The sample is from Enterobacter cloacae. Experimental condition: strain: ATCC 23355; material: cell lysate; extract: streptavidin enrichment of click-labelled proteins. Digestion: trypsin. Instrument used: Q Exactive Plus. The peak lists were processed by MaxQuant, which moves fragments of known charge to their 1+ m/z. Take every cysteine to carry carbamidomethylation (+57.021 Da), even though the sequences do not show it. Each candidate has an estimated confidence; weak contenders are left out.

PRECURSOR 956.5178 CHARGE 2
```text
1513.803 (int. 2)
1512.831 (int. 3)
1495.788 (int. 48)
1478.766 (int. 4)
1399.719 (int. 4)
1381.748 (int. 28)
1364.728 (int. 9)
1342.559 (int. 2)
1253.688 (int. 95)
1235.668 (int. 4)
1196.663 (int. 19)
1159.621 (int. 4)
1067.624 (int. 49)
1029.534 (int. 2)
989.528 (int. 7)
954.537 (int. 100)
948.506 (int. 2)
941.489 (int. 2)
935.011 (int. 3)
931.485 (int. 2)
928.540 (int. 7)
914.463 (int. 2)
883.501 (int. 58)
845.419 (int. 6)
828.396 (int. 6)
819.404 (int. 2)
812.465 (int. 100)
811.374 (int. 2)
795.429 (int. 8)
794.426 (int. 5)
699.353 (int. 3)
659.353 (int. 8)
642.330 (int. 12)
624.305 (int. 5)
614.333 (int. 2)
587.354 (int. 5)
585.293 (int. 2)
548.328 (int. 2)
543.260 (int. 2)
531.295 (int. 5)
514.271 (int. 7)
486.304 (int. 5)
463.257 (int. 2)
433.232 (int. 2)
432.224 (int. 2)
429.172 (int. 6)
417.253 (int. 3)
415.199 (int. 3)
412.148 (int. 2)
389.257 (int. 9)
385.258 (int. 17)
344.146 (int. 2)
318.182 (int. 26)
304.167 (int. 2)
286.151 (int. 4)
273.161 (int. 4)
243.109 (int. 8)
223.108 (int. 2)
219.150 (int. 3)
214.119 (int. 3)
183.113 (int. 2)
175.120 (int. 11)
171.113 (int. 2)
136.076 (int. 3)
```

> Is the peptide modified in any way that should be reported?
No modification to report.

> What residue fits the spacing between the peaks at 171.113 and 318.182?
The observed gap, 147.069, agrees with the residue mass of phenylalanine (F), 147.068.

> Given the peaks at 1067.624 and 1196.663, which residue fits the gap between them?
A difference of 129.039 is observed; it matches glutamate (E), residue mass 129.043.

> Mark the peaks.
175.12 y1, 385.26 y3, 486.30 y4, 587.35 y5, 812.47 y7, 883.50 y8, 954.54 y9, 1067.62 y10, 1196.66 y11, 1253.69 y12, 1381.75 y13, 1495.79 y14, 171.11 b2, 318.18 b3, 417.25 b4, 531.30 b5, 659.35 b6, 845.42 b8, 1029.53 b10, 1235.67 y12-H2O, 1364.73 y13-NH3, 1478.77 y14-NH3, 514.27 b5-NH3, 642.33 b6-NH3, 699.35 b7-NH3, 828.40 b8-NH3, 389.26 a4, 214.12 int. VN, 243.11 int. NQ, 304.17 int. GFV, 429.17 int. NQGE

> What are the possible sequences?
1) LGFVNQGEIAAPQTTPIR, 0.99

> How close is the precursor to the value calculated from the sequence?
The error is -0.2 ppm relative to the theoretical m/z of 956.5180.

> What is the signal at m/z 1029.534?
Peak m/z 1029.534 -> b10: the first 10 residues (LGFVNQGEIA), charge 1+.

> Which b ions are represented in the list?
b2, b3, b4, b5, b6, b8 and b10.